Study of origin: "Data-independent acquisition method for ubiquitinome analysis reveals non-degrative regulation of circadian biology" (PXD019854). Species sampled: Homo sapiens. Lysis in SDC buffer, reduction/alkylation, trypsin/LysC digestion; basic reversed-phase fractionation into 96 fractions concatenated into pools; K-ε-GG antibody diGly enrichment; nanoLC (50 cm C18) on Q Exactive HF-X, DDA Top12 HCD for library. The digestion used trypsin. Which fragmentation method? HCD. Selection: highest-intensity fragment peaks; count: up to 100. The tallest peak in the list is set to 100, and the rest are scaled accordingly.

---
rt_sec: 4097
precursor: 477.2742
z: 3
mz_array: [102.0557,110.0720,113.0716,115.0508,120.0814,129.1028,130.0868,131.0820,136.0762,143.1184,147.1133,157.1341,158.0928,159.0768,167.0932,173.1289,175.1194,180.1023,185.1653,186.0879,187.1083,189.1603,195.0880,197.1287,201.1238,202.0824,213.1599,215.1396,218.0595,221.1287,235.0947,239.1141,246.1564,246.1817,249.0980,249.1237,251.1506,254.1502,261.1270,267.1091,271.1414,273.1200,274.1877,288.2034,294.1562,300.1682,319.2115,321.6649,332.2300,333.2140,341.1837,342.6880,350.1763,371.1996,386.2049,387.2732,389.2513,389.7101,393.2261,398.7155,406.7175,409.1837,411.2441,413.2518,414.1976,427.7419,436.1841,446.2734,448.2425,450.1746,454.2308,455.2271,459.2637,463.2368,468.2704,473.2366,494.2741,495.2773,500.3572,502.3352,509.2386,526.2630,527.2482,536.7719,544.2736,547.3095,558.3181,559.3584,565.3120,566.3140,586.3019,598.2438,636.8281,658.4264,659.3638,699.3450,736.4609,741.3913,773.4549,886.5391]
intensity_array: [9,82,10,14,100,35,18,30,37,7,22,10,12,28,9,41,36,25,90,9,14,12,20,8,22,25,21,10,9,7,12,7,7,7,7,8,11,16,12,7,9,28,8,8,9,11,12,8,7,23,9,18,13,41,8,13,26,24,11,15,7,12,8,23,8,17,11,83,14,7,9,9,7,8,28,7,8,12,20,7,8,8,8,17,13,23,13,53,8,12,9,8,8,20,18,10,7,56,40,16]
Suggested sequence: ASLSNALDVLGK[GG]K
Estimated confidence: firm, 99%
PTMs: a diglycine remnant of ubiquitin on K12
Elemental formula: C61H108N18O21
Matched intensity: 28%
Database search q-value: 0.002
Protein match: Uncharacterized protein C16orf46 (C16orf46, Q6P387)
Observed mass: 1428.801 Da
Fragment annotation:
  446.2734 y3
  559.3584 y4
  773.4549 y6
  129.1028 y1-H2O
  131.0820 a2
  273.1200 internal SNA
  159.0768 b2
  389.2513 y2
  413.2518 internal LGK[GG]
  147.1133 y1
  658.4264 y5
  130.0868 y1-NH3
  254.1502 b3-H2O
  886.5391 y7
  544.2736 b6
  341.1837 b4-H2O
  455.2271 b5-H2O
  526.2630 b6-H2O
  527.2482 b6-NH3
  386.2049 internal LSNA
  414.1976 internal NALD
  473.2366 b5